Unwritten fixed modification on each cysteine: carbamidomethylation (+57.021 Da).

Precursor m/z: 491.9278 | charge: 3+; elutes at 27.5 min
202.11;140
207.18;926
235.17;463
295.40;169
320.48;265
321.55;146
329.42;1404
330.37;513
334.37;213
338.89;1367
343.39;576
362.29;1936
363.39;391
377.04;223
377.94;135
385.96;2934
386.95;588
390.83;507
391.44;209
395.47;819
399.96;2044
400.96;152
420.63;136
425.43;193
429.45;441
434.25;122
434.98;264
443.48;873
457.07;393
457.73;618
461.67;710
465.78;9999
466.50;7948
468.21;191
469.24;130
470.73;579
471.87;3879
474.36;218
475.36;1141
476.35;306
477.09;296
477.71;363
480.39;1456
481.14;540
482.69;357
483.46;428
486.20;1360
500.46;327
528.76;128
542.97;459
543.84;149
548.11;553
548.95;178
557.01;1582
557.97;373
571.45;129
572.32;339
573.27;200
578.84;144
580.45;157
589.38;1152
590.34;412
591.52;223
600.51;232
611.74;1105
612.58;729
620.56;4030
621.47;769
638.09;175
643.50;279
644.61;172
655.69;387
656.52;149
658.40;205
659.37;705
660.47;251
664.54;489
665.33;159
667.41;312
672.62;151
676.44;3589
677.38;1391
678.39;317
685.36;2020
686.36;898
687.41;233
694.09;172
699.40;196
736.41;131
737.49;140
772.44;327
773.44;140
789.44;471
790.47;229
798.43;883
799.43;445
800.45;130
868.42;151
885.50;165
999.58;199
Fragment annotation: 362.29 = y3 | 475.36 = y4 | 589.38 = y5 | 676.44 = y6 | 338.89 = y6^2 | 789.44 = y7 | 395.47 = y7^2 | 620.56 = y11^2 | 235.17 = b2 | 685.36 = b6 | 343.39 = b6^2 | 798.43 = b7 | 399.96 = b7^2 | 443.48 = b8^2 | 999.58 = b9 | 500.46 = b9^2 | 557.01 = b10^2 | 600.51 = b11^2 | 664.54 = b12^2 | 667.41 = b6-H2O | 207.18 = a2 | 486.20 = parent-H2O^3 | 363.39 = y3+i | 476.35 = y4+i | 590.34 = y5+i | 677.38 = y6+i | 686.36 = b6+i | 790.47 = y7+i | 799.43 = b7+i
Possible sequences:
1. SFAHEIISNLSQK: 99%
Modifications: none
Molecular formula: C65H104N18O21
Calculated mass: 1472.7623 Da
Precursor mass error: -0.5 ppm
Matched intensity: 40%
Bonds covered: 8 of 12
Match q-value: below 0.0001
Order not shown by the fragments: S1-F2, A3-I6

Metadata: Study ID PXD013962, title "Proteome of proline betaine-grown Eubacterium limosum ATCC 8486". Source species: Eubacterium limosum. Conditions of this sample: strain: ATCC 8486; material: cells; medium: defined medium with 50 mM proline betaine; treatment: growth substrate proline betaine. The sample was digested using trypsin. Mass spectrometer: Orbitrap Fusion. Fragment masses are of low resolution, good to about 0.5 m/z.